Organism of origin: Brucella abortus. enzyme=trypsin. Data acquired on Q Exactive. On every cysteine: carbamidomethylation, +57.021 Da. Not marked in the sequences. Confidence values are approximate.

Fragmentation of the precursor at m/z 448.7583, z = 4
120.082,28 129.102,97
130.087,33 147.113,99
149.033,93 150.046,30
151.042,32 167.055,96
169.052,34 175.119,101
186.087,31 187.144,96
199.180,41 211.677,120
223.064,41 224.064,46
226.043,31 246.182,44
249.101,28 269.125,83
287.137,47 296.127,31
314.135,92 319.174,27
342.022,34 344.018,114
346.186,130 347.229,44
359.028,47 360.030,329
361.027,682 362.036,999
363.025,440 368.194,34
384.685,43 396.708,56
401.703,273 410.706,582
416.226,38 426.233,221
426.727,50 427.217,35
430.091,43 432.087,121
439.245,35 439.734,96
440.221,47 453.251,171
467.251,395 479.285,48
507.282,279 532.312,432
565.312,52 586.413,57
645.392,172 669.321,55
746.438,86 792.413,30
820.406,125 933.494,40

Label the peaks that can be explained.
147.113 y1 +K; 246.182 y2 +V; 347.229 y3 +T; 532.312 y5 +GQ; 645.392 y6 +I; 746.438 y7 +T; 507.282 b4; 346.186 b6^2 +PS; 820.406 b7 +E; 410.706 b7^2; 933.494 b8 +I; 467.251 b8^2; 129.102 y1-18; 130.087 y1-17; 401.703 b7-18^2; 565.312 b10-18^2; 479.285 a4; 792.413 a7; 269.125 int(GQT-18); 287.137 int(GQT); 296.127 int(PSE-18); 314.135 int(PSE); 427.217 int(PSEI)

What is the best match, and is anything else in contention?
- RVNHPSEILTIGQTVK | 99%

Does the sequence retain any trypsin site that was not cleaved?
1, namely after R1.

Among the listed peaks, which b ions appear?
b4, b6, b7 and b8.

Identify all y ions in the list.
y1, y2, y3, y5, y6 and y7.